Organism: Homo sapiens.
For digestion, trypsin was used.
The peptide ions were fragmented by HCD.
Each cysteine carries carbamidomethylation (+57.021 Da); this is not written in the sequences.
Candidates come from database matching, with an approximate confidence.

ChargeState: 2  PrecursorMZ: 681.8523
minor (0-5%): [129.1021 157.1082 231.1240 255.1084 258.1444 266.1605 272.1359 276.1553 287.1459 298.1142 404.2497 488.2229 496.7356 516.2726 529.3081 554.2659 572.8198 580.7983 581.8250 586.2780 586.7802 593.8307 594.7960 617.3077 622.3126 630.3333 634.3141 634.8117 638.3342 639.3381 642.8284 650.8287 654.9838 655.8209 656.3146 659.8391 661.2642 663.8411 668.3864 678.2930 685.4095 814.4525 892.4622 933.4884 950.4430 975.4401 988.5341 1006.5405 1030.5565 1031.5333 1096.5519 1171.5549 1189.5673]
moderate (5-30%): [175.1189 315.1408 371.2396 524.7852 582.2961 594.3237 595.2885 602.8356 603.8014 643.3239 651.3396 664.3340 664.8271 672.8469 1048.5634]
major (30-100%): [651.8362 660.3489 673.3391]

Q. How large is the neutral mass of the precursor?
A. (m/z − 1.00728) × 2 = 1361.690 Da.

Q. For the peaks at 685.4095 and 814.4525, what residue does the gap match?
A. The gap is 129.0430, which matches glutamate (E), residue mass 129.0426.

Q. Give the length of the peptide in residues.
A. 11 amino acid residues.

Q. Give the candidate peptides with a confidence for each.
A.
  (+43.01)-DRPHEGTRPVR [99%]

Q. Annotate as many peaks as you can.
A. 175.1189 (y_1 +R) | 371.2396 (y_3 +PV) | 685.4095 (y_6 +GTR) | 814.4525 (y_7 +E) | 1048.5634 (y_9 +PH) | 524.7852 (y_9^2+) | 602.8356 (y_10^2+ +R) | 315.1408 (b_2 +(+43.01)-DR) | 678.2930 (b_5 +PHE) | 496.7356 (b_8^2+ +GTR) | 594.7960 (b_10^2+ +PV) | 157.1082 (y_1-H2O) | 668.3864 (y_6-NH3) | 1030.5565 (y_9-H2O) | 1031.5333 (y_9-NH3) | 516.2726 (y_9-NH3^2+) | 593.8307 (y_10-H2O^2+) | 594.3237 (y_10-NH3^2+) | 298.1142 (b_2-NH3) | 661.2642 (b_5-NH3) | 975.4401 (b_8-NH3) | 488.2229 (b_8-NH3^2+) | 1171.5549 (b_10-NH3) | 586.2780 (b_10-NH3^2+) | 287.1459 (a_2) | 672.8469 (precursor-H2O^2+) | 673.3391 (precursor-NH3^2+) | 586.7802 (b_10-NH3^2+ isotope)